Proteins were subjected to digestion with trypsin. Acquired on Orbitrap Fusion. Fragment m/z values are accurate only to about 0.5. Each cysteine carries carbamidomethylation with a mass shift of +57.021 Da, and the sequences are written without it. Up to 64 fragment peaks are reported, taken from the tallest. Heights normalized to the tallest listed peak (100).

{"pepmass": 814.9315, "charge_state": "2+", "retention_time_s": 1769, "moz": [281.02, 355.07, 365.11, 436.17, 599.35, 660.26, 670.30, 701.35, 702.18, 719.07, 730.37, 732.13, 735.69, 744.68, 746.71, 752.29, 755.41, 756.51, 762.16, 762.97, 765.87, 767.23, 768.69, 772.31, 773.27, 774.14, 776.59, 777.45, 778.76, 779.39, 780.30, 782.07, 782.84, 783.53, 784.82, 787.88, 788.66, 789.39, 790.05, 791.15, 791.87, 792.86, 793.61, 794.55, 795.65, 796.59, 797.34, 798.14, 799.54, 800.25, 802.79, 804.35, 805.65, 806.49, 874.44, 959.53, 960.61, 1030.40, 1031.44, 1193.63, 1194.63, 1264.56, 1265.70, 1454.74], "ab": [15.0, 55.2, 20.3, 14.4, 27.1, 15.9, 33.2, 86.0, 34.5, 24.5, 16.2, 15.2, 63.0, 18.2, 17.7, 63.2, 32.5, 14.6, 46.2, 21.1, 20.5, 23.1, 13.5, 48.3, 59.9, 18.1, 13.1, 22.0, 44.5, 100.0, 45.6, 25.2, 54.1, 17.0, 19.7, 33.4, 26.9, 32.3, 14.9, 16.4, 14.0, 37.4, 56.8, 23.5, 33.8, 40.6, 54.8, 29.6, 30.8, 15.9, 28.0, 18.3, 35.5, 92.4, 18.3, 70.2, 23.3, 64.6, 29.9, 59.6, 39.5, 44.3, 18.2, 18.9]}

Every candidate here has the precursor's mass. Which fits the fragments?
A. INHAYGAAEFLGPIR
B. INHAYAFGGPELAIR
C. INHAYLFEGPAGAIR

B, namely INHAYAFGGPELAIR. Matches (b and y ions) = 10 for A, 12 for B and 8 for C.

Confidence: 99%
Marked peaks: 701.35 y13++ | 959.53 y9 | 1030.40 y10 | 1193.63 y11 | 1264.56 y12 | 1194.63 y11 isotope | 805.65 parent-H2O++ | 670.30 b6 | 755.41 y7 | 1031.44 y10 isotope | 599.35 b5 | 960.61 y9 isotope | 365.11 b3 | 1454.74 b14 | 874.44 b8 | 1265.70 y12 isotope | 800.25 b7-NH3 | 756.51 y7 isotope | 436.17 b4